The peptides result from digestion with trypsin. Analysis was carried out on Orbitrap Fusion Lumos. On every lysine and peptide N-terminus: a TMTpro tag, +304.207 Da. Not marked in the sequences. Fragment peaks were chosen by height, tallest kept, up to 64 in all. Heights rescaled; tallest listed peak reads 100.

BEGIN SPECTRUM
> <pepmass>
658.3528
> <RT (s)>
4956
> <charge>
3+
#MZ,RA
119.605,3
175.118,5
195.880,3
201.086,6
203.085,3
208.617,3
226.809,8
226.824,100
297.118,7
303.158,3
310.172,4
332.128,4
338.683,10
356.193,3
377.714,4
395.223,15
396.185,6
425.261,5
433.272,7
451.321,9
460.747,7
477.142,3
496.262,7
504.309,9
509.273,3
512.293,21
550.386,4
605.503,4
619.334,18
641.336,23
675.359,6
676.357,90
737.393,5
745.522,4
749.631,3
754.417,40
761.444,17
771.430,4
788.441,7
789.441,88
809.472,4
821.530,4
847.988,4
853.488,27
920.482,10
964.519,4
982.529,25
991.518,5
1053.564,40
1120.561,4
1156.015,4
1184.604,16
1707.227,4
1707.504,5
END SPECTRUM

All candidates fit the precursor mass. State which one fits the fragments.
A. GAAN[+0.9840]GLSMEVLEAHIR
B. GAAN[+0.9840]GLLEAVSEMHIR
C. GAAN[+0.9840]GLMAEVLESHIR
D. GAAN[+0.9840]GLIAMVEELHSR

C
Totals of matched b and y ions: 8 for A, 8 for B, 18 for C and 9 for D.

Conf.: 0.99
Fragment ions:
m/z 175.118: y1
m/z 425.261: y3
m/z 512.293: y4
m/z 641.336: y5
m/z 754.417: y6
m/z 377.714: y6++
m/z 853.488: y7
m/z 982.529: y8
m/z 1053.564: y9
m/z 1184.604: y10
m/z 433.272: b2
m/z 504.309: b3
m/z 619.334: b4
m/z 676.357: b5
m/z 789.441: b6
m/z 920.482: b7
m/z 991.518: b8
m/z 1120.561: b9
m/z 737.393: y6-NH3
m/z 964.519: y8-H2O
m/z 771.430: b6-H2O
m/z 761.444: a6
m/z 201.086: internal AE
m/z 203.085: internal MA
m/z 332.128: internal MAE